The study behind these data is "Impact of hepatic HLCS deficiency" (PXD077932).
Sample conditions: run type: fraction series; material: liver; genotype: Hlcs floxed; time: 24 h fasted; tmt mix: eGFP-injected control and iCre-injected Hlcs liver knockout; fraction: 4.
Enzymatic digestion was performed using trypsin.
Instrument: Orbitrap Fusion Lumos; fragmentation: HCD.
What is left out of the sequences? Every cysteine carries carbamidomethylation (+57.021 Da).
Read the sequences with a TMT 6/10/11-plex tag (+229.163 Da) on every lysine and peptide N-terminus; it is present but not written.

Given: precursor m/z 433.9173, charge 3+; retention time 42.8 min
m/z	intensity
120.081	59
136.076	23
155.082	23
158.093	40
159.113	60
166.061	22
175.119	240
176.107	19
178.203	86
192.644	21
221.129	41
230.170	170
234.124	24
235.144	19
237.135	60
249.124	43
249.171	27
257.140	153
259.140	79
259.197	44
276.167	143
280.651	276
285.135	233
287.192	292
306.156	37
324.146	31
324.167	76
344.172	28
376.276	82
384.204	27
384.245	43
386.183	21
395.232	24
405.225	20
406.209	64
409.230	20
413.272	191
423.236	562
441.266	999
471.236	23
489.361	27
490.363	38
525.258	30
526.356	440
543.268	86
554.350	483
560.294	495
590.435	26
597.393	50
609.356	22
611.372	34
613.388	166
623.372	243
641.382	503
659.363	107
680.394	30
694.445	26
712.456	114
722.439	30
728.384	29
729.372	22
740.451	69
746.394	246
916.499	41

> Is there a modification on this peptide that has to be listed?
No reportable modification.

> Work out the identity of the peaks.
immonium F	120.081
int(PG)	155.082
y1-NH3	158.093
y1	175.119
int(FT-CO)	221.129
tag ion	230.170
int(VH)	237.135
int(FT)	249.124
int(HF-CO)	257.140
y2-NH3	259.140
a1	259.197
y2	276.167
y4++	280.651
int(HF)	285.135
b1	287.192
int(SVH-H2O)	306.156
int(SVH)	324.167
int(VHF)	384.204
b2	384.245
int(HFT)	386.183
y3-H2O	405.225
y3-NH3	406.209
a3	413.272
y3	423.236
b3	441.266
int(SVHF)	471.236
a4	526.356
y4-NH3	543.268
b4	554.350
y4	560.294
a5	613.388
b5-H2O	623.372
b5	641.382
y5	659.363
a6	712.456
b6-H2O	722.439
y6-H2O	728.384
y6-NH3	729.372
b6	740.451
y6	746.394
y8	916.499

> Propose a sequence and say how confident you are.
GPGISVHFTR (0.99)